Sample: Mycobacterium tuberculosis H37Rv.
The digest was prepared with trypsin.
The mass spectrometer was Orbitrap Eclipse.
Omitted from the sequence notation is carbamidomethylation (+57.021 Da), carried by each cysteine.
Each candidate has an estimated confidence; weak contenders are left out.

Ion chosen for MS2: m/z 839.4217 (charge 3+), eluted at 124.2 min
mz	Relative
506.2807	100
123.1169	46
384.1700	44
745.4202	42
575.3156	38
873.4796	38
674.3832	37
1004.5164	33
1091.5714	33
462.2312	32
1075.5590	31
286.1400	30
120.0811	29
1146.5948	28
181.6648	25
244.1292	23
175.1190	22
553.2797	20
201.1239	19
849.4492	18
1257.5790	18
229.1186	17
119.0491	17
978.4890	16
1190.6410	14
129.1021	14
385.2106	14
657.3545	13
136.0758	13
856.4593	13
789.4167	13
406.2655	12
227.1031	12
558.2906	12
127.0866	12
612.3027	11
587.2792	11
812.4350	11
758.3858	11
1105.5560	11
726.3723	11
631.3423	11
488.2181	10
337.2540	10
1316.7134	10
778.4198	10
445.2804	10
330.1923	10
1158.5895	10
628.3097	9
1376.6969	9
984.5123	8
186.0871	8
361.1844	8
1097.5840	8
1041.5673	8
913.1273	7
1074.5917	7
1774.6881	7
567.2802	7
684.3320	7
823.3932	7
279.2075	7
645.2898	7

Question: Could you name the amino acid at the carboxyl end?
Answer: R = arginine.

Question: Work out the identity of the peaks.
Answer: y1 (175.12) | y3 (361.18) | y4 (462.23) | y5 (575.32) | y6 (674.38) | y7 (745.42) | y8 (873.48) | y9 (1004.52) | y10 (1075.56) | y11 (1146.59) | b2 (229.12) | b3 (286.14) | b4 (385.21) | b6 (645.29) | b12 (1257.58) | y5-NH3 (558.29) | y6-NH3 (657.35) | y8-NH3 (856.46) | a2 (201.12) | NA internal (186.09) | EMIN internal (488.22)

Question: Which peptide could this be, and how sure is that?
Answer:
  DLGVEMINAEQGLAAMQAVLTADR: very high